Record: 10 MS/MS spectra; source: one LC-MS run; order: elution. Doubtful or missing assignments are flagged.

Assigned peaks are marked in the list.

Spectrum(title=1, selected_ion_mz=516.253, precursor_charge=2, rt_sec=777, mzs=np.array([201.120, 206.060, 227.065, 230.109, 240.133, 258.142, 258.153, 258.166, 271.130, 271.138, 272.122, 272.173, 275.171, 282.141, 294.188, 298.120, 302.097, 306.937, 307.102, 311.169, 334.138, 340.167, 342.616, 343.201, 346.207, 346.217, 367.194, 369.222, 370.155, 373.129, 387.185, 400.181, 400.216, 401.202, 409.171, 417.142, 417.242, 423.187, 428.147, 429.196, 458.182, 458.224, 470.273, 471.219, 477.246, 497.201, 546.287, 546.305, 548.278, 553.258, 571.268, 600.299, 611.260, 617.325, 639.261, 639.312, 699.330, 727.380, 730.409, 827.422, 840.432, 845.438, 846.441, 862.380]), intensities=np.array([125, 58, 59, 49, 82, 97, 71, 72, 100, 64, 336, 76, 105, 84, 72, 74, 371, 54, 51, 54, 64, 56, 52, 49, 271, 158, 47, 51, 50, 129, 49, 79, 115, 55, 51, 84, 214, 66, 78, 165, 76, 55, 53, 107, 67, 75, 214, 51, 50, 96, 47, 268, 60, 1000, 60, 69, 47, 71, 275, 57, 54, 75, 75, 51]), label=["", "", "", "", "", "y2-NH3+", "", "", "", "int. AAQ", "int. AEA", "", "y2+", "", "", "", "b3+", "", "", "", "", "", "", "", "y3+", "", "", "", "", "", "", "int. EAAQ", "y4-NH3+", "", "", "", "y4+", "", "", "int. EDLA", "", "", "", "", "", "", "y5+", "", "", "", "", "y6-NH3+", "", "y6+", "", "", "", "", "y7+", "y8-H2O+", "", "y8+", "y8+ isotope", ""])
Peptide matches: {"GEDLAEAAQK": 0.99}
Modified residues: none

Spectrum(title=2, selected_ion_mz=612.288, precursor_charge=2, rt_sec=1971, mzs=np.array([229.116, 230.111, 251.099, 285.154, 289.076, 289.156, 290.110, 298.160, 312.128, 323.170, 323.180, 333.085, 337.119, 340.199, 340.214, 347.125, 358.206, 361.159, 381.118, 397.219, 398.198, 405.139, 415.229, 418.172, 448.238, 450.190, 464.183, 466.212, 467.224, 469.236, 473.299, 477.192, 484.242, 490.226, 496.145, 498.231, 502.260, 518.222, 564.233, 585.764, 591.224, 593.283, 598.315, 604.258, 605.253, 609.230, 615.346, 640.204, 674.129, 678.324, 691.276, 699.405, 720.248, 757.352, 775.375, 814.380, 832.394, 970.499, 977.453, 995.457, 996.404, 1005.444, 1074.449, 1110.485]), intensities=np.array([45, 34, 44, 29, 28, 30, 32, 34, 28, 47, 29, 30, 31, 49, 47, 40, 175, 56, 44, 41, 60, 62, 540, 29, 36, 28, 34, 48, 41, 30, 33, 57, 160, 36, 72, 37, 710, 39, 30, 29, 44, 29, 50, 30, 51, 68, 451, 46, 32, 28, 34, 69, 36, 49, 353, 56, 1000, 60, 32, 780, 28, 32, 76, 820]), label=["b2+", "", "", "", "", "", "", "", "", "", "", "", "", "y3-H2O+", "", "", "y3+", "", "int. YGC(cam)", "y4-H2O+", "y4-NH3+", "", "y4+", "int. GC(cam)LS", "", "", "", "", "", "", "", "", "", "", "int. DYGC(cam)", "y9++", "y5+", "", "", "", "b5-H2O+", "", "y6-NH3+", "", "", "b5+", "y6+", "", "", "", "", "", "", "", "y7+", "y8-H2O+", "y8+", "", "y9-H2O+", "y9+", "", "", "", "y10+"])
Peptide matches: {"IDYGC(cam)LSGPNK": 0.99}
Modified residues: carbamidomethylation on C5

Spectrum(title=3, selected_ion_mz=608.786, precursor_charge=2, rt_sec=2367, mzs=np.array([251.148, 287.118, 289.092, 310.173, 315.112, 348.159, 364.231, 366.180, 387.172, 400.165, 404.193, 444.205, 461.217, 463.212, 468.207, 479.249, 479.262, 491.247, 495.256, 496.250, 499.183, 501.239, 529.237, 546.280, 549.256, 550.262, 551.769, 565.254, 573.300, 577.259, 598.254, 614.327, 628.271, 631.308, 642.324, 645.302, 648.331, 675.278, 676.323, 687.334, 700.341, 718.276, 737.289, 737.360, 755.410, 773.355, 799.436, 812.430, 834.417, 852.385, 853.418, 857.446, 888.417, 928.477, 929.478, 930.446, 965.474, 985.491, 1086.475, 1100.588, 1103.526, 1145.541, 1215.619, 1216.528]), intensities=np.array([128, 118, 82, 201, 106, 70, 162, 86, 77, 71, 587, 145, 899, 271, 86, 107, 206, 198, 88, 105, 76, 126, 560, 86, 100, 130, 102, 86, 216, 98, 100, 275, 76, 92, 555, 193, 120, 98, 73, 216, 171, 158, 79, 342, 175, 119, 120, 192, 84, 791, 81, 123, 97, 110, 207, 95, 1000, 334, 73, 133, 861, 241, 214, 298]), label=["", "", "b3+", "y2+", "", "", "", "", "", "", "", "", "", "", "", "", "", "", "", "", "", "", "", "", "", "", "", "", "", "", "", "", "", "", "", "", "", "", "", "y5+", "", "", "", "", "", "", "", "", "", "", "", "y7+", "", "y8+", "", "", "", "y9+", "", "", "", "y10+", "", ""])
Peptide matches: {"AC(cam)GAGLDYVYK": 0.90}
Modified residues: carbamidomethylation on C2
Probably mixed in: LHLDYIGPC(cam)K/2 at m/z 608.31, with b2+ 251.148, b3+ 364.231, y3+ 404.193, y4+ 461.217, b4+ 479.262, b5+ 642.324, y6+ 737.360, b6+ 755.410, b7+ 812.430, y7+ 852.385, y8+ 965.474

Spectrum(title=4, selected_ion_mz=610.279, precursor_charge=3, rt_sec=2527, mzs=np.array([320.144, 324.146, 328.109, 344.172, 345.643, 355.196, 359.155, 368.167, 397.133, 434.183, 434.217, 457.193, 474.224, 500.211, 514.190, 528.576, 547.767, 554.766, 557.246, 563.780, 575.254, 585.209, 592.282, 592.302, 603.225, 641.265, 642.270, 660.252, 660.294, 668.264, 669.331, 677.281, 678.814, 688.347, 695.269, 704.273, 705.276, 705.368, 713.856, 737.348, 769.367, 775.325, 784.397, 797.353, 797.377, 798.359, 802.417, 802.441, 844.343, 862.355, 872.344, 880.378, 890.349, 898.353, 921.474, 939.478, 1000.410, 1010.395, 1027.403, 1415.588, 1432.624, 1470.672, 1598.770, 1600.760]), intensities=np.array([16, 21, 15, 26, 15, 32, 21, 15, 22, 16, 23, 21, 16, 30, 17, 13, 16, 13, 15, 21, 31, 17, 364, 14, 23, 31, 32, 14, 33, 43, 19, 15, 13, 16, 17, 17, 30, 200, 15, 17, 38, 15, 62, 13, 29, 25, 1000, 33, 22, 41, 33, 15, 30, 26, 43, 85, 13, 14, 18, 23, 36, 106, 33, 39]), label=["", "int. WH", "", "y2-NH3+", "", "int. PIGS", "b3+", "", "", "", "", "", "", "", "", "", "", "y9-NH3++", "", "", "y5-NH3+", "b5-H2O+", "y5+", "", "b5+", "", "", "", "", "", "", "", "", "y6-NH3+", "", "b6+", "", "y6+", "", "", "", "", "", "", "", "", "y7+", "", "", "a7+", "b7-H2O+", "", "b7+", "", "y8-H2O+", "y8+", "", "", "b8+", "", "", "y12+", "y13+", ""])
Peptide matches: {"DDKDETWHPIGSSWR": 0.99}
Modified residues: none

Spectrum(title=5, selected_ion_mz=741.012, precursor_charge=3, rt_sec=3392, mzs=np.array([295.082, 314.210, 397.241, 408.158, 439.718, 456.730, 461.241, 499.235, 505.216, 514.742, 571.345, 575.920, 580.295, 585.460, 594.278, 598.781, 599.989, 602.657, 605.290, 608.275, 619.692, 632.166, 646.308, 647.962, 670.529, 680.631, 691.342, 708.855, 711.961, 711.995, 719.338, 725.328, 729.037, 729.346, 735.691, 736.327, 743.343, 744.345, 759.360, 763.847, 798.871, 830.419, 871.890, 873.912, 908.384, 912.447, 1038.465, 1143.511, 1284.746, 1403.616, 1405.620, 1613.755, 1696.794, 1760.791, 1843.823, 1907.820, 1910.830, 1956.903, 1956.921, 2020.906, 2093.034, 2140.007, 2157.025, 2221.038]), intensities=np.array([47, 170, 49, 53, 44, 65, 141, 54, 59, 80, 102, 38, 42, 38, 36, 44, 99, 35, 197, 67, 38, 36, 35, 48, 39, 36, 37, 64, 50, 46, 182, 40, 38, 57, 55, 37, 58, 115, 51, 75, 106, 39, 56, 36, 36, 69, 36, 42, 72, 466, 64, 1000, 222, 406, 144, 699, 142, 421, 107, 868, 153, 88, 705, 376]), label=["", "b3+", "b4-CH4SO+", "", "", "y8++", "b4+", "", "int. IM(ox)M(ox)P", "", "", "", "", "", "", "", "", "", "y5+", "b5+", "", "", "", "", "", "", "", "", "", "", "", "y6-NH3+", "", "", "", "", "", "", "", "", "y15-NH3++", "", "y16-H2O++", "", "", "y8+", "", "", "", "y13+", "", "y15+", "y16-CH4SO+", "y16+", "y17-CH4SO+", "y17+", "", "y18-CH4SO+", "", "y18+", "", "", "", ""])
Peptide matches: {"SIIM(ox)M(ox)PIGGFDDGLHSQNEK": 0.90}
Modified residues: oxidation on M4 and oxidation on M5

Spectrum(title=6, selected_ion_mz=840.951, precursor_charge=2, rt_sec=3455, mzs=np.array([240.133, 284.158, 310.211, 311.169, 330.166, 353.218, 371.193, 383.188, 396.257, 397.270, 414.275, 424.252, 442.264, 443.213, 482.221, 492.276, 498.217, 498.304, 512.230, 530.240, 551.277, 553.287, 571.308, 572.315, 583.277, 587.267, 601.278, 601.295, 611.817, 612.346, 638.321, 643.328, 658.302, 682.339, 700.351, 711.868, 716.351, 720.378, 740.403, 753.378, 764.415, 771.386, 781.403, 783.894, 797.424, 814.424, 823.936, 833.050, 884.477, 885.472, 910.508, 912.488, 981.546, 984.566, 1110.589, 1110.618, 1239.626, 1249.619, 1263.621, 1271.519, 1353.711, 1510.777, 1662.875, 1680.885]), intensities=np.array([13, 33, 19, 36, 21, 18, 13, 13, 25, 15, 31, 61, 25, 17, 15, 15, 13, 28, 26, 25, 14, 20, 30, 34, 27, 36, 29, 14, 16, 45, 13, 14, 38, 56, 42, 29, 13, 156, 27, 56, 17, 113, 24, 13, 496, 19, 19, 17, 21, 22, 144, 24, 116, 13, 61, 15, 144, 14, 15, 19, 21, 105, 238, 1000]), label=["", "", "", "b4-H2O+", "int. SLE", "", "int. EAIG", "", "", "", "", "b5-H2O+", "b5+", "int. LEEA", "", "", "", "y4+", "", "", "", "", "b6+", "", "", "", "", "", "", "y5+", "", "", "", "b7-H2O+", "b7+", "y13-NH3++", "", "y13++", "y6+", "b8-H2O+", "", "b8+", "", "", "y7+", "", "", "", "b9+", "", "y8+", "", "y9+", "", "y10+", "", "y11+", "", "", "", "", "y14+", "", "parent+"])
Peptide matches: {"GLASLEEAIGQNHITK": 0.99}
Modified residues: none

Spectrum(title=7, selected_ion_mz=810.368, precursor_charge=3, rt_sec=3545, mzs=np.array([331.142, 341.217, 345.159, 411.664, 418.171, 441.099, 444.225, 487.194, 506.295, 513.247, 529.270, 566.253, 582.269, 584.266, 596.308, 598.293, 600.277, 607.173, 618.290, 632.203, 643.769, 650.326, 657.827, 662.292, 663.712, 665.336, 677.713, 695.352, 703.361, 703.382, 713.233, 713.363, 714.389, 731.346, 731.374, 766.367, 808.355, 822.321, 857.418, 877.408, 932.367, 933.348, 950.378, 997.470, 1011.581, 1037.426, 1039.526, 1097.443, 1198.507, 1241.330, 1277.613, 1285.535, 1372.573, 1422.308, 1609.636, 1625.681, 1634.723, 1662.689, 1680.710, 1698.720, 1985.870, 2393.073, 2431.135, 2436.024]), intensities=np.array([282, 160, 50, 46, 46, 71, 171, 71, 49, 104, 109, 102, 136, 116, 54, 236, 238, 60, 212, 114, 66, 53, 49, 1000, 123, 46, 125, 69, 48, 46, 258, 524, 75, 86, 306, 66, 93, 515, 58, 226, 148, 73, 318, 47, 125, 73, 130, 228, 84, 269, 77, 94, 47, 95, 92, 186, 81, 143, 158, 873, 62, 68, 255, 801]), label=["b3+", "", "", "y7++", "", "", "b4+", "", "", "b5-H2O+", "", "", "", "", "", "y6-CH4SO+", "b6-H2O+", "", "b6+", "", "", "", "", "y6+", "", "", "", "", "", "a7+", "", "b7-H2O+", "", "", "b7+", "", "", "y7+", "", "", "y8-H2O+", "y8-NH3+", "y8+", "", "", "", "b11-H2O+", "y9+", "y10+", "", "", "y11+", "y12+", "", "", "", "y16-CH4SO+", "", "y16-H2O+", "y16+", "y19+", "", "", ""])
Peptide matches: {"C(cam)AVISSIPAGTSSTFQC(cam)PGM(ox)EGR": 0.99}
Modified residues: carbamidomethylation on C1, carbamidomethylation on C17 and oxidation on M20

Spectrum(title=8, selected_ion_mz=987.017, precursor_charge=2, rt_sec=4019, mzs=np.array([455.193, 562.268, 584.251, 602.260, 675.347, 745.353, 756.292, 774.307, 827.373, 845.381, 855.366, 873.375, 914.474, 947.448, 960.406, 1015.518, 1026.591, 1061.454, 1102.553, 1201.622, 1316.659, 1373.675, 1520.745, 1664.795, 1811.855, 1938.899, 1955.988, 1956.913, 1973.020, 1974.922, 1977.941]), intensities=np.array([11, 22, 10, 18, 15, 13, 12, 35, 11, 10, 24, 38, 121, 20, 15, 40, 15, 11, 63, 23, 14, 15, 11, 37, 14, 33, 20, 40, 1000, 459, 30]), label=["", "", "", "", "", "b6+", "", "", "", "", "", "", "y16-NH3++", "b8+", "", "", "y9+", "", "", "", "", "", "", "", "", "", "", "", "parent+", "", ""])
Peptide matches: {"KDLC(cam)LDTTPLLEDQIAK": 0.60}
Probably mixed in: YFGSFGDVSTPAAIM(ox)GNPK/2 at m/z 987.96, with b4+ 455.193, y5+ 562.268, b5+ 602.260, y6+ 675.347, b7+ 774.307, b8+ 873.375, b9+ 960.406, y10+ 1015.518, b10+ 1061.454, y11+ 1102.553, y12+ 1201.622, y13+ 1316.659, y14+ 1373.675, y15+ 1520.745, y17+ 1664.795, y18+ 1811.855

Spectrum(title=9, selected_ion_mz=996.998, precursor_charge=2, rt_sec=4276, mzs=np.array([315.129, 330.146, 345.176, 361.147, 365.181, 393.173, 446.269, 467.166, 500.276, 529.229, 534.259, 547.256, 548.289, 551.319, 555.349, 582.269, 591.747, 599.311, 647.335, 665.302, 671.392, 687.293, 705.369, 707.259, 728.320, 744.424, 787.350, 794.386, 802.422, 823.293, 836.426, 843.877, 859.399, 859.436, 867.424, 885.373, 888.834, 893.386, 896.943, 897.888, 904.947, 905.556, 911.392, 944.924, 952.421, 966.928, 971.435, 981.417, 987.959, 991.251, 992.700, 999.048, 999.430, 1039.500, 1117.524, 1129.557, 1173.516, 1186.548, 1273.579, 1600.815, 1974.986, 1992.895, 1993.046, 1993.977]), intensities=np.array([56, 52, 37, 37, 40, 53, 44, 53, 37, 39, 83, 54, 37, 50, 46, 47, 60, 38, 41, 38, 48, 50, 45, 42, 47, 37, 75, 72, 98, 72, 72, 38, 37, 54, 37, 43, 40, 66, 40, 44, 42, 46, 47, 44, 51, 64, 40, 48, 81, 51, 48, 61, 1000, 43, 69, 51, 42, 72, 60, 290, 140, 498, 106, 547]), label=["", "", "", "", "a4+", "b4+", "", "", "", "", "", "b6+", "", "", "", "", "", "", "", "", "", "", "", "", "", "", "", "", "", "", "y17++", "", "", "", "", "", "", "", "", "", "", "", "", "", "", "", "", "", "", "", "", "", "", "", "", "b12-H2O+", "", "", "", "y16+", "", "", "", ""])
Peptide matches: {"ASYAPGAEVTLSVIGDSEAR": 0.60}

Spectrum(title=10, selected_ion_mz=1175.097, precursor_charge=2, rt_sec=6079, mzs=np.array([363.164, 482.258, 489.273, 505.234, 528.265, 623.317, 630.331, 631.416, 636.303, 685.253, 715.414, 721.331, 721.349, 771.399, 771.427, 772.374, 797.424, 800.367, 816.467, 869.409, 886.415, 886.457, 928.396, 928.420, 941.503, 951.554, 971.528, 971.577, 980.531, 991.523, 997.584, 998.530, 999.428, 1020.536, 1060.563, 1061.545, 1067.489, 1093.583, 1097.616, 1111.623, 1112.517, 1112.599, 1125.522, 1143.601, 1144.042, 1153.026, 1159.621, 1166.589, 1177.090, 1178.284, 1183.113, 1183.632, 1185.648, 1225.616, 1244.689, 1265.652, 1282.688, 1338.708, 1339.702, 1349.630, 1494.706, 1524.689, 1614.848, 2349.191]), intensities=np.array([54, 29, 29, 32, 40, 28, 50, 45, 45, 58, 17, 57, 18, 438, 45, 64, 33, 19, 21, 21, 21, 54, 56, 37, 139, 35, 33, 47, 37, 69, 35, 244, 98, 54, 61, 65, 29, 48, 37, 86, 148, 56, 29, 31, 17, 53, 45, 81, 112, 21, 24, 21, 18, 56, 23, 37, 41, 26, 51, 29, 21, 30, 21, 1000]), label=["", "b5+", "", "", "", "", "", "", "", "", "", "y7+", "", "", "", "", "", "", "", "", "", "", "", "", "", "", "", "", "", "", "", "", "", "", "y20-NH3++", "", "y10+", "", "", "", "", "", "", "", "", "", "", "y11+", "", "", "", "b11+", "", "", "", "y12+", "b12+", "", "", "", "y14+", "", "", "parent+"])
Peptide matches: {"DPVGLFLLDNVVAQFSVDESGK": 0.90}
Modified residues: none

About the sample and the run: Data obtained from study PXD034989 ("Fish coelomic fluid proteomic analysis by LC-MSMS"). The proteins were cleaved with trypsin. The spectra were recorded on timsTOF Pro.